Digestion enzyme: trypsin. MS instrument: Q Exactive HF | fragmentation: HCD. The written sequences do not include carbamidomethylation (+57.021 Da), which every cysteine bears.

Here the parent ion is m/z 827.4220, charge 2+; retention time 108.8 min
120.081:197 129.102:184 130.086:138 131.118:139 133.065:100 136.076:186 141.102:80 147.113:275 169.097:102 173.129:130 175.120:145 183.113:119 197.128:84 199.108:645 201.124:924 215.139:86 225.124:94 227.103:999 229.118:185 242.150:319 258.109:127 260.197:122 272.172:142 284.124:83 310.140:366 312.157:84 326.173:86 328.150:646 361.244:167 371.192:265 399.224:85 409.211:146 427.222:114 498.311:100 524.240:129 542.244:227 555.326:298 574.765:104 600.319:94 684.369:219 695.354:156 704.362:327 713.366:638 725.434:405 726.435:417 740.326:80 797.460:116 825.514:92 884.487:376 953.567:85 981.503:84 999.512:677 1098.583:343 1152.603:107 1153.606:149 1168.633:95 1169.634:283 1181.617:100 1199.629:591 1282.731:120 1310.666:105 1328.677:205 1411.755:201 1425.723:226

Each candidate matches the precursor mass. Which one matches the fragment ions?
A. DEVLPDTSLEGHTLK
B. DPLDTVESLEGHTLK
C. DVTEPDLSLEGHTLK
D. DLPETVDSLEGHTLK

D - DLPETVDSLEGHTLK.

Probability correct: 0.99
What each peak is: y1 = 147.11 | y2 = 260.20 | y3 = 361.24 | y4 = 498.31 | y5 = 555.33 | y6 = 684.37 | y7 = 797.46 | y7 2+ = 399.22 | y8 = 884.49 | y9 = 999.51 | y10 = 1098.58 | y11 = 1199.63 | y11 2+ = 600.32 | y12 = 1328.68 | y13 = 1425.72 | y13 2+ = 713.37 | b2 = 229.12 | b3 = 326.17 | y1-H2O = 129.10 | y1-NH3 = 130.09 | y9-H2O = 981.50 | y11-H2O = 1181.62 | y12-H2O = 1310.67 | y13-H2O 2+ = 704.36 | a2 = 201.12 | int(TL-H2O) = 197.13 | int(PE-CO) = 199.11 | int(TL) = 215.14 | int(PE) = 227.10 | int(PET-H2O) = 310.14 | int(PET) = 328.15 | int(PETV) = 427.22 | int(PETVD) = 542.24